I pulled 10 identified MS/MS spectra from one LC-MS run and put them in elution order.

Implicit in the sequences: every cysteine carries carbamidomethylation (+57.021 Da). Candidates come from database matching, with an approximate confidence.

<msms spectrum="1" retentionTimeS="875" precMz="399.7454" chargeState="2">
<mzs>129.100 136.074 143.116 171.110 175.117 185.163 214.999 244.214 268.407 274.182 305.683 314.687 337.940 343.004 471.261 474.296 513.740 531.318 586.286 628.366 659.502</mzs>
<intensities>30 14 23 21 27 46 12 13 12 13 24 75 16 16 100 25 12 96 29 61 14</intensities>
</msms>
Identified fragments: a2 at 143.116, b2 at 171.110, y1 at 175.117, y2 at 274.182, y6-H2O++ at 305.683, y6++ at 314.687, y4 at 474.296, y5 at 531.318, y6 at 628.366
Leading candidate: VAPGTVVR, probability 99%
Monoisotopic mass: 797.4759 Da
Explained intensity: 54%
Bonds covered: 5 of 7
Neutral mass: 797.476 Da

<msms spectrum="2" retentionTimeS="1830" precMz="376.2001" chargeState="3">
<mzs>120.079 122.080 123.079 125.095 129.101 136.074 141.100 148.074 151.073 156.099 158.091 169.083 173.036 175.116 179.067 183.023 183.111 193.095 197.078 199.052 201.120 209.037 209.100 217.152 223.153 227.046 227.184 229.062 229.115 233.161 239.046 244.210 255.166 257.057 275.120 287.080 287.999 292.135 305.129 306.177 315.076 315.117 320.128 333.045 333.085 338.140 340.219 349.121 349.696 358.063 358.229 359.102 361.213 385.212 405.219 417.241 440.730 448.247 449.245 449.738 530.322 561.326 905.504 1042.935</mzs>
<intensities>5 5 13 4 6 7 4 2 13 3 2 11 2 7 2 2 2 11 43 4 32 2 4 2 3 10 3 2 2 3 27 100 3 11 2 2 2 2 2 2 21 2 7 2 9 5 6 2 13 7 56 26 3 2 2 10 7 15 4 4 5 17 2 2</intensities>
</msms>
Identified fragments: y1-NH3 at 158.091, y1 at 175.116, a2 at 201.120, b2 at 229.115, y6++ at 349.696, y3 at 361.213, y7++ at 385.212, y8-H2O++ at 440.730, y4 at 448.247, y8++ at 449.738, y5 at 561.326
Leading candidate: DIEAHISSVR, probability 99%
Monoisotopic mass: 1125.5778 Da
Explained intensity: 18%
Bonds covered: 7 of 9
Neutral mass: 1125.578 Da

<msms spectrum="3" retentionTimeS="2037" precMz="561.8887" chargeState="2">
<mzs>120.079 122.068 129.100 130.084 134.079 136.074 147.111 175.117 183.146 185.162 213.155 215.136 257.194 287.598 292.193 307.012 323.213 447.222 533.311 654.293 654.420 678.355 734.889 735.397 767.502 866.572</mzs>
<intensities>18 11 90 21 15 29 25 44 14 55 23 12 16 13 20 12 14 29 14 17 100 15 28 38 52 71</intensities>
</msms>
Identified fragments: y1 at 175.117, b2 at 257.194, y6 at 654.420, y7 at 767.502, y8 at 866.572
Leading candidate: KKVLPAVIVR, probability 90%
Monoisotopic mass: 1121.7648 Da
Explained intensity: 36%
Bonds covered: 4 of 9
Neutral mass: 1121.763 Da

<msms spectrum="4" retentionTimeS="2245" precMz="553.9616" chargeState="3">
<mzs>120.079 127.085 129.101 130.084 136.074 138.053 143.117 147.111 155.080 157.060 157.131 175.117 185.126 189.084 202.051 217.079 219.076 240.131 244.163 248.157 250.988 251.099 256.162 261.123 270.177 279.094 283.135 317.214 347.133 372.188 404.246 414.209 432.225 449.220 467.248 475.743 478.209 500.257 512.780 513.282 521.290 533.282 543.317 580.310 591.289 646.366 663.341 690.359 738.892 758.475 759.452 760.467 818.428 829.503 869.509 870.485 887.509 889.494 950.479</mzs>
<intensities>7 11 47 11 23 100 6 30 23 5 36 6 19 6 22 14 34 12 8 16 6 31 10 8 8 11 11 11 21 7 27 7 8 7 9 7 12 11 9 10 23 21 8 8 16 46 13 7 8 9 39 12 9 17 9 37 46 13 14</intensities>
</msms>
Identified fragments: y1-H2O at 129.101, y1-NH3 at 130.084, imm Y at 136.074, y1 at 147.111, y2 at 248.157, b6++ at 372.188, b4-H2O at 449.220, y4 at 478.209, b5 at 580.310, y5 at 591.289, y6 at 690.359
Leading candidate: SNKHLYVQVIDDTK, probability 90%
Monoisotopic mass: 1658.8628 Da
Explained intensity: 18%
Bonds covered: 7 of 13
Neutral mass: 1658.863 Da
Likely also present: AM(ox)QLLESGLK, 2+, precursor 553.30. Ions: b2 at 219.076, y3 at 317.214, b3 at 347.133, y4 at 404.246, y5 at 533.282, y6 at 646.366, y7 at 759.452, y8 at 887.509

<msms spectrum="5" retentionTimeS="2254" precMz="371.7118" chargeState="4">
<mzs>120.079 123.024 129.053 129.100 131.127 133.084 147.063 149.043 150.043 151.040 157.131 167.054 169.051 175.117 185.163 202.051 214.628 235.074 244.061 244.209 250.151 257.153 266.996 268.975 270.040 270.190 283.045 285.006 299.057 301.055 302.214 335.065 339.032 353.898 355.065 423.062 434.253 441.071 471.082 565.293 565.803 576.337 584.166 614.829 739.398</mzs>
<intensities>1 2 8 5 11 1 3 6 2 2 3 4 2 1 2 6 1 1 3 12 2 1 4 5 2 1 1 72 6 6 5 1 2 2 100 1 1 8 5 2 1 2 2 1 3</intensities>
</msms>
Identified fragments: imm F at 120.079, y1 at 175.117, y7++ at 434.253, y9++ at 565.293, y5 at 576.337, y10++ at 614.829, y6 at 739.398
Leading candidate: AALVFDKYSVSKR, probability 90%
Monoisotopic mass: 1482.8195 Da
Explained intensity: 4%
Bonds covered: 6 of 12
Neutral mass: 1482.818 Da

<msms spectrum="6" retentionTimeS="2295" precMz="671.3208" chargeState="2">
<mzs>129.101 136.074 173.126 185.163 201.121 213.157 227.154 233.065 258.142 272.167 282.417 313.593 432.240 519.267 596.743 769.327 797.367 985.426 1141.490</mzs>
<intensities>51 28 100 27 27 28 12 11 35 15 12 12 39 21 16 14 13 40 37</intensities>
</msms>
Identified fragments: y1-H2O at 129.101, imm Y at 136.074, a2 at 173.126, b2 at 201.121, b3 at 258.142, y4 at 432.240, y5 at 519.267, y7 at 797.367, y9 at 985.426, y11 at 1141.490
Leading candidate: TVGVGMDYSPTSK, probability 99%
Monoisotopic mass: 1340.6282 Da
Explained intensity: 73%
Bonds covered: 6 of 12
Neutral mass: 1340.627 Da

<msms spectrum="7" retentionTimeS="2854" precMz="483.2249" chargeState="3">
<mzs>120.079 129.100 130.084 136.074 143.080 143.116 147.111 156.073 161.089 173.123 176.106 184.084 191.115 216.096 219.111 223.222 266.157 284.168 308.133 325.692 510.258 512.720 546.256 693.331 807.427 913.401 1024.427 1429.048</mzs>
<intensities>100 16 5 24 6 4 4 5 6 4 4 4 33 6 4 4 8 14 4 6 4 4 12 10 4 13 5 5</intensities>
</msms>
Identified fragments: imm F at 120.079, y1-H2O at 129.100, y1-NH3 at 130.084, imm Y at 136.074, y1 at 147.111, a2 at 191.115, SQ internal at 216.096, b2 at 219.111, y2-H2O at 266.157, y2 at 284.168, y8-NH3++ at 512.720, y4 at 546.256, y5 at 693.331, y7 at 913.401, y8-NH3 at 1024.427
Leading candidate: AFTSQGYFFDHK, probability 90%
Monoisotopic mass: 1446.6568 Da
Explained intensity: 80%
Bonds covered: 6 of 11
Neutral mass: 1446.653 Da

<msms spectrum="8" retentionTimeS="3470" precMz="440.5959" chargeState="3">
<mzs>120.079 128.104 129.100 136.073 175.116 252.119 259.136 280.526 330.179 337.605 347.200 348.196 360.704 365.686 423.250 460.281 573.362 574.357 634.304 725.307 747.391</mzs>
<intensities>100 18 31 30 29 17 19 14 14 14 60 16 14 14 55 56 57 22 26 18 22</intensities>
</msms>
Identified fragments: imm F at 120.079, y1 at 175.116, y2-NH3 at 259.136, y3 at 347.200, b7-NH3++ at 365.686, y4 at 460.281, y5 at 573.362, b6 at 634.304, b7 at 747.391
Leading candidate: FSGKDVILIATR, probability 90%
Monoisotopic mass: 1318.7609 Da
Explained intensity: 59%
Bonds covered: 5 of 11
Source protein: Small ribosomal subunit protein eS7z (RPS7A, Q9C514)
Neutral mass: 1318.766 Da

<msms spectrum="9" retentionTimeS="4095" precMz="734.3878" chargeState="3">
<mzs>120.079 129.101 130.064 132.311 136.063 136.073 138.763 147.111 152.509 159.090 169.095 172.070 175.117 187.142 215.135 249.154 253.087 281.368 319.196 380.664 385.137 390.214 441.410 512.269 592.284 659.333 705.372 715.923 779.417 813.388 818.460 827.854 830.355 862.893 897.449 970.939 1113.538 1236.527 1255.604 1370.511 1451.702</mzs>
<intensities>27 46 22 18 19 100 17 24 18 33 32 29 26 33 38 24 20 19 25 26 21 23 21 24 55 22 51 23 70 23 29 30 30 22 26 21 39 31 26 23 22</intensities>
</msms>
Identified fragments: y1-H2O at 129.101, y1 at 147.111, y3 at 319.196, y6 at 592.284, y7 at 705.372, y8 at 818.460, b18-H2O++ at 897.449, b11 at 1113.538, b13 at 1255.604
Leading candidate: AAVIRAEGESEAAQLISDATAK, probability 90%
Monoisotopic mass: 2200.1335 Da
Explained intensity: 26%
Bonds covered: 7 of 21
Neutral mass: 2200.142 Da

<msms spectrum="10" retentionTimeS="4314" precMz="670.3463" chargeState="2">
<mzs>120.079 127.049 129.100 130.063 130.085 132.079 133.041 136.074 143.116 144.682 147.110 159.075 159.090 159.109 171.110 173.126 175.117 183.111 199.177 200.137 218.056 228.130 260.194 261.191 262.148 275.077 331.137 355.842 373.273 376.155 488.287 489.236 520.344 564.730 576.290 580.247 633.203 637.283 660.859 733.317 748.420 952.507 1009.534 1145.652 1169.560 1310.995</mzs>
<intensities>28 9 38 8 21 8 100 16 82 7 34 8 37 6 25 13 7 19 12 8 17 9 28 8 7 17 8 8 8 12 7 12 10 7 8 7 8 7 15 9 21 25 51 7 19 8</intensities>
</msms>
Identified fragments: imm F at 120.079, y1-H2O at 129.100, y1-NH3 at 130.085, imm C(cam) at 133.041, a2 at 143.116, y1 at 147.110, b2 at 171.110, CG internal at 218.056, y2 at 260.194, CGG internal at 275.077, b3 at 331.137, y3 at 373.273, FNN internal at 376.155, NNFI internal at 489.236, y4 at 520.344, y6 at 748.420, y8 at 952.507, y9 at 1009.534, y10 at 1169.560
Leading candidate: GLCGGFNNFIIK, probability 99%
Monoisotopic mass: 1338.6754 Da
Explained intensity: 67%
Bonds covered: 8 of 11
Neutral mass: 1338.678 Da

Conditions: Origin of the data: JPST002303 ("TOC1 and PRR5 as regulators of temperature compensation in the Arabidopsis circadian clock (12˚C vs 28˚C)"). Organism: Arabidopsis thaliana. Proteolysis: trypsin. MS/MS on Orbitrap Exploris 480, fragmentation by HCD.